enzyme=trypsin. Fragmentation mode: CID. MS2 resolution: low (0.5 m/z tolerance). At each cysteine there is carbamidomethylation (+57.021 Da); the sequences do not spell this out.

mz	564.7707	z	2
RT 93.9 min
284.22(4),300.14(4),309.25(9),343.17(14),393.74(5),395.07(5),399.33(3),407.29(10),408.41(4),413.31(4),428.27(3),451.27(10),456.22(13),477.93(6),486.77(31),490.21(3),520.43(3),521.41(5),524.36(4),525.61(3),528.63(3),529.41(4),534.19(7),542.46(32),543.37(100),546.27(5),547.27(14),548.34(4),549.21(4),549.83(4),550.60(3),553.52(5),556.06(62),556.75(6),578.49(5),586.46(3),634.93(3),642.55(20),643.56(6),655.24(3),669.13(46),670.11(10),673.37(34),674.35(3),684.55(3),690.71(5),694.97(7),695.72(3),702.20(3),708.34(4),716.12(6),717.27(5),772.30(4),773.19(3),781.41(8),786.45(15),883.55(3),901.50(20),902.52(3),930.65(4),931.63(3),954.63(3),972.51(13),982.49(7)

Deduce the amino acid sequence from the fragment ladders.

Precursor record: m/z 564.7707 | charge 2+ | neutral mass 1127.527 Da.

y ladder (C-terminus first), start = water + proton (19.018):
y2 284.22: +265.20 = possibly H + K/Q
y3 413.31: +129.09 = E
y4 542.46: +129.15 = E
y5 673.37: +130.91 = M
y6 786.45: +113.08 = L/I
y7 901.50: +115.05 = D
y8 972.51: +71.01 = A
The whole peptide (MH+) lies 156.02 above the last y ion, matching possibly R, or G + V

Series: b; read from: N-terminus; start: a proton (1.007):
b ion 343.17: +342.16 = possibly R + W
b ion 456.22: +113.05 = L/I
b ion 982.49: +526.27 = a gap, not read here
The gap from the last b ion to the whole peptide (MH+, less water) is 128.03, which corresponds to K/Q

The complement of y 284.22 lies 137.17 from b 982.49: H

Partial sequence: {156.02}ADLMEEH(K/Q). L is written for L/I.

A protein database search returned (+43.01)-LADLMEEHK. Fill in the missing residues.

(+43.01)-L accounts for the 156.02 gap (calc. 156.090).
Calculated mass 1127.528 Da; observed 1127.527 Da.

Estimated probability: 90%
Interpreted peaks: y2 (284.22), y3 (413.31), y4 (542.46), y5 (673.37), y6 (786.45), y7 (901.50), y7(2+) (451.27), y8 (972.51), y8(2+) (486.77), b3 (343.17), b4 (456.22), b8 (982.49), y4-H2O (524.36), y7-H2O (883.55), a4 (428.27), parent-H2O(2+) (556.06), y5 isotope (674.35), y7 isotope (902.52)